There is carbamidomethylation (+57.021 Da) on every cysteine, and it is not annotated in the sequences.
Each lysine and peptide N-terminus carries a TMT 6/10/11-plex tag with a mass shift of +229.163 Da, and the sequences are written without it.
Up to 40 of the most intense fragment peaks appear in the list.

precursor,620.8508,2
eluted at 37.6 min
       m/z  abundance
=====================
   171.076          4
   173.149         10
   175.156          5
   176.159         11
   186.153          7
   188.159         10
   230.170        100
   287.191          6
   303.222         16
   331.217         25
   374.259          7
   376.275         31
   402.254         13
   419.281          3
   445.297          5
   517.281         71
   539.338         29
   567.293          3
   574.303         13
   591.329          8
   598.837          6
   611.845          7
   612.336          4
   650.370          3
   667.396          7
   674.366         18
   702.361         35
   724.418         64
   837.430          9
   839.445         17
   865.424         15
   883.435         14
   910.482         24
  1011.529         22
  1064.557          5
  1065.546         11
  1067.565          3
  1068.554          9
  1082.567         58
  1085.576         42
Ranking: {"TADGQYK": "near certain"}
Modified residues: only the fixed ones
Elemental formula: C49[13C]8H91N11[15N]2O17
Calculated monoisotopic mass: 1239.6865 Da
Measured neutral mass: 1239.687 Da
Matched peaks:
376.275  y1 +K
539.338  y2 +Y
667.396  y3 +Q
724.418  y4 +G
839.445  y5 +D
910.482  y6 +A
331.217  b1 +T
402.254  b2 +A
517.281  b3 +D
574.303  b4 +G
702.361  b5 +Q
865.424  b6 +Y
650.370  y3-NH3
303.222  a1
374.259  a2
674.366  a5
837.430  a6
611.845  precursor-H2O 2+
612.336  precursor-NH3 2+
230.170  cleaved tag

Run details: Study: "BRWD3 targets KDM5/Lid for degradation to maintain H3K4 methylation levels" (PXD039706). The sample was taken from Drosophila melanogaster. The sample: material: embryos; time: 18-24 h after egg laying; extract: anti-HA immunoprecipitation; mixed conditions: BRWD3-HA IP and Oregon-R control IP, 3 replicates each. Enzyme: trypsin. Acquisition details: instrument Orbitrap Fusion, fragmentation HCD.